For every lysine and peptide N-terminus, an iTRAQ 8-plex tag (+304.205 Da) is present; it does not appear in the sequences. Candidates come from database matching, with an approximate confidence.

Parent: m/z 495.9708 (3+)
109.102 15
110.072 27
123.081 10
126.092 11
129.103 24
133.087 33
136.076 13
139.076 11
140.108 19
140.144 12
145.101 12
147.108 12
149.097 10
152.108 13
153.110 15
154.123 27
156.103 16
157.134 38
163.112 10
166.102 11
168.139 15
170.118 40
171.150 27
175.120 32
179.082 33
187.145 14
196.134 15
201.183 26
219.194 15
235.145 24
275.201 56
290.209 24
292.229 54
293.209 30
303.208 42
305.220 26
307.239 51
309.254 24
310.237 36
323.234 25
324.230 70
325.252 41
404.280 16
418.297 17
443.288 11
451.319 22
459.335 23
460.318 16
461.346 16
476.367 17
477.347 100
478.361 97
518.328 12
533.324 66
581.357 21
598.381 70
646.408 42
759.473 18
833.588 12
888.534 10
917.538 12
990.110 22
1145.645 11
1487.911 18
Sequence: LDLLEPLGRR
Confidence in the match: 98%
Elemental formula: C59[13C]7H116N19[15N]O18
Calculated monoisotopic mass: 1484.8982 Da
Intensity explained: 15%
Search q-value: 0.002
Protein match: Spectrin beta chain, erythrocytic (SPTB, P11277)
Organism: Homo sapiens
Order not fixed by the main ion series: L4-E5, P6-R9
Peak annotations: 175.12 y1, 598.38 y5, 418.30 b1, 533.32 b2, 646.41 b3, 888.53 b5, 581.36 y5-NH3

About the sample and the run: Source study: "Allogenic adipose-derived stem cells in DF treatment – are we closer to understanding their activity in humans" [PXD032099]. Species sampled: Homo sapiens. The proteins underwent trypsin digestion. Data were collected on Q Exactive. Note that fragments of known charge are reported as if singly charged.